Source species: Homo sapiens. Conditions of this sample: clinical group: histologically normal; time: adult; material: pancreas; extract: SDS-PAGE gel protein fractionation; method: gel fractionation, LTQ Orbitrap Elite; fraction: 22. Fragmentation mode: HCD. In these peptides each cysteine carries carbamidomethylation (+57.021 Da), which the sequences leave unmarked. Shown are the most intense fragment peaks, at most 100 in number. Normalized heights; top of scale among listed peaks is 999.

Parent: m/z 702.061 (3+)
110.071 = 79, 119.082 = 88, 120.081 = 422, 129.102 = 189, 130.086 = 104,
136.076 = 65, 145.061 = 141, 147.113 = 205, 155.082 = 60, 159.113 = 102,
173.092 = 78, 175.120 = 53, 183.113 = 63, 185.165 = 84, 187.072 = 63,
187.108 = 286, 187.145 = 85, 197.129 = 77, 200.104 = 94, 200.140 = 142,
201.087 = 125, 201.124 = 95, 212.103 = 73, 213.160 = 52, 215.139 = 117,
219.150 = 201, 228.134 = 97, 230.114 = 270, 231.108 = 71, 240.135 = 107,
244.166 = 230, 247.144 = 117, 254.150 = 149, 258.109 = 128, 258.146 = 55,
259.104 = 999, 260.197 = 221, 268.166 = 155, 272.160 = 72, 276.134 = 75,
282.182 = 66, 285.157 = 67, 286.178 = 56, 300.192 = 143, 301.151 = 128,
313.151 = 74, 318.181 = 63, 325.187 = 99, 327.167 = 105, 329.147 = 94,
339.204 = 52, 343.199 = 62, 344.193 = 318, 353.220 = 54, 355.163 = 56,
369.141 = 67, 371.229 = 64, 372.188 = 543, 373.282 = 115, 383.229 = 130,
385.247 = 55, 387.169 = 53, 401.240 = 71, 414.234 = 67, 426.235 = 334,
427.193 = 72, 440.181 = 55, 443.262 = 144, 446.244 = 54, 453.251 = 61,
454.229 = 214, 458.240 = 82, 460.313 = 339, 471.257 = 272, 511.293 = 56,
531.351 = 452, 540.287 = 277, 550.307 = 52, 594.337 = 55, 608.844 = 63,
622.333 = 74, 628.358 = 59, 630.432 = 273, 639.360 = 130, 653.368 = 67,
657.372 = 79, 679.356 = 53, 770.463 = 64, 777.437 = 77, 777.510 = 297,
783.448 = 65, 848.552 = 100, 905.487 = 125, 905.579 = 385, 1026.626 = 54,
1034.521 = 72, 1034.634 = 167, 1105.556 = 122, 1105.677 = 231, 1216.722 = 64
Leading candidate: SGNLVSVLTQAEGAFVASLIK (probable)
Modified residues: none
Formula: C94H158N24O30
Calculated mass: 2103.1576 Da
Backbone bonds with an ion: 9 of 20
Observed mass: 2103.161 Da
Stretches of unproven order: S1-G2, S6-V16
Explained peaks: 259.104 is b3 | 372.188 is b4 | 531.351 is y5 | 120.081 is imm(F) | 460.313 is y4 | 344.193 is a4 | 471.257 is b5 | 260.197 is y2 | 454.229 is b5-NH3 | 147.113 is y1 | 129.102 is y1-H2O | 268.166 is int VSV-H2O | 254.150 is int ASL-H2O | 443.262 is a5 | 300.192 is int LVS | 145.061 is b2 | 301.151 is int TQA | 258.109 is int AEG | 373.282 is y3 | 240.135 is int VAS-H2O | 130.086 is y1-NH3 | 325.187 is int LTQ-H2O | 329.147 is int QAE | 187.145 is y3^2 | 276.134 is int GAF | 272.160 is int ASL | 401.240 is int SVLT | 231.108 is a3 | 285.157 is int GNL | 414.234 is int NLVS | 282.182 is int LVS-H2O | 371.229 is int VASL | 318.181 is int AFV | 343.199 is int LTQ | 453.251 is b5-H2O | 286.178 is int VSV | 355.163 is b4-NH3 | 385.247 is int ASLI | 258.146 is int VAS